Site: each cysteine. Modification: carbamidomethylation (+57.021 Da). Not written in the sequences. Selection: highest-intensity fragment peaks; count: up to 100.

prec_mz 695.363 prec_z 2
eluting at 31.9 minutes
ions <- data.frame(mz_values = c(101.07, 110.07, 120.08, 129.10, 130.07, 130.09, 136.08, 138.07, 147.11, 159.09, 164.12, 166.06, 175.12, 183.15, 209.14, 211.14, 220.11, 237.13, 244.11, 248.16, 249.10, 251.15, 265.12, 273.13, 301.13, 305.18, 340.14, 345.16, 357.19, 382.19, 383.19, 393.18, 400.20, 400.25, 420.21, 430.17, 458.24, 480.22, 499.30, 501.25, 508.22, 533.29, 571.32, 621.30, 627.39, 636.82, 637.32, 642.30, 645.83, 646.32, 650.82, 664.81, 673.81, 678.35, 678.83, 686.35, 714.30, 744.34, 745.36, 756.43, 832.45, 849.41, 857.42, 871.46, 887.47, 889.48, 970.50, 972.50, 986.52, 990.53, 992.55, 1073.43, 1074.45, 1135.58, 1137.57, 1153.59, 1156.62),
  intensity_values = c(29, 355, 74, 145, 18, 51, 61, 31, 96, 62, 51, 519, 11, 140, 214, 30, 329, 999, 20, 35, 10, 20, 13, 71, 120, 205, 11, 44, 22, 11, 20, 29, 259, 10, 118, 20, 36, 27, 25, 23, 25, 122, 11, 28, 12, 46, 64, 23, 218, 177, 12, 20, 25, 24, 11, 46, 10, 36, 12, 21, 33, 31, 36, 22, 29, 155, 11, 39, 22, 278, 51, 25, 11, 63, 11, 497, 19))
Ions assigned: [(147.11, "y1 +K"), (248.16, "y2 +T"), (305.18, "y3 +G"), (420.21, "y4 +D"), (533.29, "y5 +L"), (832.45, "y7 +WL"), (889.48, "y8 +G"), (990.53, "y9 +T"), (1153.59, "y10 +Y"), (645.83, "y11(2+) +H"), (237.13, "b2 +VH"), (400.20, "b3 +Y"), (501.25, "b4 +T"), (744.34, "b6 +GW"), (129.10, "y1-H2O"), (130.09, "y1-NH3"), (871.46, "y8-H2O"), (1135.58, "y10-H2O"), (636.82, "y11-H2O(2+)"), (382.19, "b3-H2O"), (209.14, "a2"), (686.35, "precursor-H2O(2+)"), (244.11, "int. GW"), (265.12, "int. YT"), (273.13, "int. HY-CO"), (301.13, "int. HY"), (345.16, "int. TGW"), (357.19, "int. GWL"), (458.24, "int. TGWL"), (508.22, "int. YTGW"), (110.07, "immonium H"), (136.08, "immonium Y"), (159.09, "immonium W"), (637.32, "y11-H2O(2+)+i")]
Interpretation: VHYTGWLLDGTK
Reliability: 99%
Other candidates: n/a
Formula: C65H96N16O18
Calculated monoisotopic mass: 1388.7089 Da
Explained intensity: 69%
Measured neutral mass: 1388.711 Da

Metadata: The sample was taken from Homo sapiens. Experimental condition: run type: fraction series; strain: Hep3B; material: cells; health: hepatocellular carcinoma; method: Q Exactive, data-dependent LC-MS/MS; fraction: fraction 12. Peptide fragmentation: HCD.